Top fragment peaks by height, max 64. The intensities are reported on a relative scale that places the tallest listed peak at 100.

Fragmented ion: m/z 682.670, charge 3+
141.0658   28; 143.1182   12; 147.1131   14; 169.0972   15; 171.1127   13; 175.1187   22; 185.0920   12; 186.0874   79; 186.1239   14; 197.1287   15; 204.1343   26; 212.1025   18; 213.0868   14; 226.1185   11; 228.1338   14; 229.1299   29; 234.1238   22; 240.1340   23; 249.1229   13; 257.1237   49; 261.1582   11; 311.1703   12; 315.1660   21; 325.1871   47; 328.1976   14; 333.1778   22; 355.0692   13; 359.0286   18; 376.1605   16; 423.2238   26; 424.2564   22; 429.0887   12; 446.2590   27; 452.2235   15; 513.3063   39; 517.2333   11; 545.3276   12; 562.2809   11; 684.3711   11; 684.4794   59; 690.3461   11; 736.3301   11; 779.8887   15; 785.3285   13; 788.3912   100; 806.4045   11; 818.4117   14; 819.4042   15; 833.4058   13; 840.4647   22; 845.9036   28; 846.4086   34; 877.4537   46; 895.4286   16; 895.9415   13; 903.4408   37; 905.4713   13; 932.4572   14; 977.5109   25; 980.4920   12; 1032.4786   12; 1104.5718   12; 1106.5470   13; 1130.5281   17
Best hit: GGAAVDPDSGLEHSAHVLEK[Carbamidomethyl]
Match confidence: 50%
Alternative assignments: GGAAVDPDSGLEHSAHVLE[Carbamidomethyl]K (25%)
Ions assigned under the best match: 186.0874 is b3, 186.1239 is y1-H2O, 204.1343 is y1, 229.1299 is a4, 257.1237 is b4, 315.1660 is y2-H2O, 333.1778 is y2, 446.2590 is y3, 545.3276 is y4, 779.8887 is y14-NH3²⁺, 788.3912 is y14²⁺, 840.4647 is y7, 845.9036 is y15²⁺, 846.4086 is y15²⁺ M+1, 895.4286 is y16²⁺, 977.5109 is y8, 1106.5470 is y9

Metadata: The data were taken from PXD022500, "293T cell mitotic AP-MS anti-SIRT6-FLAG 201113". The sample is from Homo sapiens. Sample details: strain: HEK293T; material: cells; treatment: paclitaxel (mitotic arrest); time: mitosis; medium: DMEM with 10% fetal bovine serum; extract: anti-FLAG immunoprecipitation, in-gel digest. Peptides were generated by digestion with trypsin. Note that the data were acquired on Q Exactive HF with HCD fragmentation.